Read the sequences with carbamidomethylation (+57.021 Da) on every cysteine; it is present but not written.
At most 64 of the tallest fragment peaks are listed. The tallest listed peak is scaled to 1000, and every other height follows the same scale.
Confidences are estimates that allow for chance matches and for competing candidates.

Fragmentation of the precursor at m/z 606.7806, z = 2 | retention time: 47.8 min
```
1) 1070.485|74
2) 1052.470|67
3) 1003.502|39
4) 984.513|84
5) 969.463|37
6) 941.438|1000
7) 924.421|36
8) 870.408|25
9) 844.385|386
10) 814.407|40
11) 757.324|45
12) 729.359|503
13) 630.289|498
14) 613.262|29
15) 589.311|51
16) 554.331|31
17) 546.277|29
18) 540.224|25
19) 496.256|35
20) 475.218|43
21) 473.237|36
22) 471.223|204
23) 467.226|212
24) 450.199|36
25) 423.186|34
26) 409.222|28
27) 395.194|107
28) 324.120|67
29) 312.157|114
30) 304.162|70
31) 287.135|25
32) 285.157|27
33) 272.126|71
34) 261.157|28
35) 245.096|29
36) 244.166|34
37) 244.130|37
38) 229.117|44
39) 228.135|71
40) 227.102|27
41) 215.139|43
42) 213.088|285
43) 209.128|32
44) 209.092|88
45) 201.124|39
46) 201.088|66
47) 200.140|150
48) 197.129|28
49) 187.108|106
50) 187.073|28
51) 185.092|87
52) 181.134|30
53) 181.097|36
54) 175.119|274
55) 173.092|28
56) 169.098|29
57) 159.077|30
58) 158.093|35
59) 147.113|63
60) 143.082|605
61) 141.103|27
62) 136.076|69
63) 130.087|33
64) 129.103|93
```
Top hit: AAEPDVYYER (high, 99%)
Mods: none
Precursor mass error: +0.6 ppm
Backbone bonds with an ion: 8 of 9
Assigned peaks: 136.076 -> Imm-Y; 143.082 -> b2; 158.093 -> y1-NH3; 173.092 -> internal-AE-CO; 175.119 -> y1; 185.092 -> internal-PD-CO; 201.088 -> internal-AE; 209.092 -> internal-EP-H2O; 213.088 -> internal-PD; 227.102 -> internal-EP; 244.130 -> a3; 272.126 -> b3; 287.135 -> y2-NH3; 304.162 -> y2; 312.157 -> internal-PDV; 450.199 -> y3-NH3; 467.226 -> y3; 471.223 -> y7²⁺; 475.218 -> internal-PDVY; 613.262 -> y4-NH3; 630.289 -> y4; 729.359 -> y5; 844.385 -> y6; 941.438 -> y7; 1052.470 -> y8-H2O; 1070.485 -> y8

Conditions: Origin (species): Bombyx mori. The peptides come from proteins digested with trypsin. The fragmentation method was HCD, and the measurements were made on Orbitrap Exploris 480.